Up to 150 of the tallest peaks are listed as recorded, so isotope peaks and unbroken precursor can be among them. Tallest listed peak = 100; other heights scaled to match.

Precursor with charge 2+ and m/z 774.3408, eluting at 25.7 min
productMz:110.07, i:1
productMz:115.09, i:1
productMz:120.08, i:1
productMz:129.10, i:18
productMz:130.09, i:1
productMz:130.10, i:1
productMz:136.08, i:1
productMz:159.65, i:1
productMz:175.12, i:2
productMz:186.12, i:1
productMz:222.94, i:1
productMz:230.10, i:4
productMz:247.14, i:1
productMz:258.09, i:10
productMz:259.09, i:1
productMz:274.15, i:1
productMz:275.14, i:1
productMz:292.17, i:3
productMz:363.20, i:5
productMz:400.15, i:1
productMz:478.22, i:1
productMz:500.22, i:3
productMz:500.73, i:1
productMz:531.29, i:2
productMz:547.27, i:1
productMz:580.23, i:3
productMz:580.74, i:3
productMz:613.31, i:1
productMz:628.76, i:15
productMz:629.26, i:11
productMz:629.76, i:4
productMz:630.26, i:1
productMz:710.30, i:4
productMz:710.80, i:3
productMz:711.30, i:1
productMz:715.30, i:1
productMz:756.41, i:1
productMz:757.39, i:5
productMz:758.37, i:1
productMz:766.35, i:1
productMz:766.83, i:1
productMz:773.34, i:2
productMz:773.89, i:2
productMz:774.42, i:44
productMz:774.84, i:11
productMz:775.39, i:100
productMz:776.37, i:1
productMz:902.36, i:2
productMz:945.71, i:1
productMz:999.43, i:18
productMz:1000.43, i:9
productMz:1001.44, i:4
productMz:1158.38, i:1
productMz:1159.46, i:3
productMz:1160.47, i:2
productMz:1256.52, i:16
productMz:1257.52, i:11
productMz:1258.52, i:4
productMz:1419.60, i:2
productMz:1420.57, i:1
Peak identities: y1 = 175.12, y5 = 613.31, y8 = 999.43, y8++ = 500.22, y9 = 1159.46, y9++ = 580.23, y10 = 1256.52, y10++ = 628.76, y11 = 1419.60, y11++ = 710.30, b2 = 292.17, b2-H2O = 274.15, b2-NH3 = 275.14, internal-PC(cam)-CO = 230.10, internal-PC(cam) = 258.09, imm F = 120.08, imm Y = 136.08, internal-PC(cam) M+1 = 259.09, y8++ M+1 = 500.73, y9++ M+1 = 580.74, y10++ M+1 = 629.26, y10++ M+2 = 629.76, y10++ M+3 = 630.26, y11++ M+1 = 710.80, y11++ M+2 = 711.30, y8 M+1 = 1000.43, y8 M+2 = 1001.44, y9 M+1 = 1160.47, y10 M+1 = 1257.52, y10 M+2 = 1258.52
Putative peptide: KYPC(cam)PEC(cam)GSFFR [99%]
Elemental formula: C69H98N18O19S2 | Mass error: -1.7 ppm | Intensity explained: 41% | Backbone bonds with an ion: 6 of 11 | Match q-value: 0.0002 | Source protein: POZ-, AT hook-, and zinc finger-containing protein 1 (PATZ1, Q9HBE1) | Protein positions: 604-615 | Species: Homo sapiens | Precursor neutral mass: 1546.667 Da

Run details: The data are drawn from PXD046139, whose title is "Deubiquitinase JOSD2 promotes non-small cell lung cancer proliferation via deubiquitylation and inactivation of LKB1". The sample was taken from Homo sapiens. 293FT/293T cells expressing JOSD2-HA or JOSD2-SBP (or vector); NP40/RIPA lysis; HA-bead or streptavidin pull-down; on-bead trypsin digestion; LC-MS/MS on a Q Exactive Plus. Sample details: material: cell lysate affinity pull-down. For digestion, trypsin was used. Spectra were recorded on Q Exactive Plus using HCD fragmentation.